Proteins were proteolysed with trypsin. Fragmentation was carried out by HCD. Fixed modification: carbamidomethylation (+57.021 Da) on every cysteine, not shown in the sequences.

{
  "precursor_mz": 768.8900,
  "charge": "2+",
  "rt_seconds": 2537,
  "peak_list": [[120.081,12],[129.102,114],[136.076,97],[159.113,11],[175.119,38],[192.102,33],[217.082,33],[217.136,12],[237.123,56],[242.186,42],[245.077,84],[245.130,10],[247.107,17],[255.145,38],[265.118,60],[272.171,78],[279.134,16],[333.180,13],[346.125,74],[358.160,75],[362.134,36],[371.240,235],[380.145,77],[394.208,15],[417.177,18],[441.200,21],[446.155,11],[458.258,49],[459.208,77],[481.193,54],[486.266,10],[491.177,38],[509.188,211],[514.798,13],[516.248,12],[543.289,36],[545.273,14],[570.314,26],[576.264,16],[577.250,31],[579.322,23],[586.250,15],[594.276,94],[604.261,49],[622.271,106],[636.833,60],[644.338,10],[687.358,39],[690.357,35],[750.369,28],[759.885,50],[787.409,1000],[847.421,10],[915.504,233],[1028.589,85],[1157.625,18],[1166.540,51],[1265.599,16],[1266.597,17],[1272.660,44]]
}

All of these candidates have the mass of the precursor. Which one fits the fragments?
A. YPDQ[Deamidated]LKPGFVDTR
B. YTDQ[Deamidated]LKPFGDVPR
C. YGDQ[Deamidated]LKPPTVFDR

B
Matching the b and y ions to the spectrum gives 2 for A, 25 for B and 2 for C.

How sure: confident, 99%
Peak identities: 175.119 (y1), 272.171 (y2), 371.240 (y3), 486.266 (y4), 543.289 (y5), 690.357 (y6), 787.409 (y7), 394.208 (y7++), 915.504 (y8), 458.258 (y8++), 1028.589 (y9), 514.798 (y9++), 1157.625 (y10), 579.322 (y10++), 1272.660 (y11), 636.833 (y11++), 687.358 (y12++), 265.118 (b2), 380.145 (b3), 509.188 (b4), 622.271 (b5), 750.369 (b6), 847.421 (b7), 1166.540 (b10), 1265.599 (b11), 255.145 (y2-NH3), 570.314 (y10-H2O++), 247.107 (b2-H2O), 362.134 (b3-H2O), 491.177 (b4-H2O), 604.261 (b5-H2O), 237.123 (a2), 481.193 (a4), 594.276 (a5), 759.885 (precursor-H2O++), 217.082 (int(TD)), 217.136 (int(PF-CO)), 242.186 (int(LK)), 245.077 (int(DQ[Deamidated])), 245.130 (int(PF)), 346.125 (int(TDQ[Deamidated])), 358.160 (int(DQ[Deamidated]L)), 417.177 (int(PFGD)), 459.208 (int(TDQ[Deamidated]L)), 516.248 (int(PFGDV)), 120.081 (imm F), 136.076 (imm Y), 1266.597 (b11 isotope)